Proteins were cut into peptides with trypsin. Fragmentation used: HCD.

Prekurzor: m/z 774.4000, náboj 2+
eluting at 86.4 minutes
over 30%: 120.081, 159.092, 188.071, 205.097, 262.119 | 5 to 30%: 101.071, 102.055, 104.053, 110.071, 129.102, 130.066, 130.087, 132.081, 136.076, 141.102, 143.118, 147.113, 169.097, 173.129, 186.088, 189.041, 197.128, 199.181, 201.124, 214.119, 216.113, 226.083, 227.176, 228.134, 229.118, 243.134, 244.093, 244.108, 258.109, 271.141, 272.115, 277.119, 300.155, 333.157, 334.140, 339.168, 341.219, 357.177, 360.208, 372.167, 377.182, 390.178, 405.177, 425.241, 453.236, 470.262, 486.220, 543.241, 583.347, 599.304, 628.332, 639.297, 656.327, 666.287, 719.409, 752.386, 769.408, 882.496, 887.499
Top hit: IINELEGIFEGAGW - high, 90%
Molecular formula: C72H106N16O22 | Precursor error: +12.1 ppm | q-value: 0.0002 | Observed mass: 1546.785 Da | Order not fixed by the main ion series: E6-G7, F9-E10
Annotated peaks:
262.12: y2
205.10: y1
120.08: F immonium
159.09: W immonium
357.18: int INE
199.18: a2
470.26: b4
334.14: int FEG
277.12: int FE
769.41: b7
244.09: int NE
102.06: E immonium
227.18: b2
244.11: y2-H2O
341.22: b3
390.18: y4
486.22: int NELE
300.16: int LEG
666.29: y6
752.39: b7-NH3
372.17: y4-H2O
882.50: b8
405.18: int FEGA
333.16: y3
228.13: int IN
243.13: int EL
258.11: int EGA
583.35: b5
339.17: int INE-H2O
453.24: b4-NH3
226.08: int NE-H2O
186.09: int GAG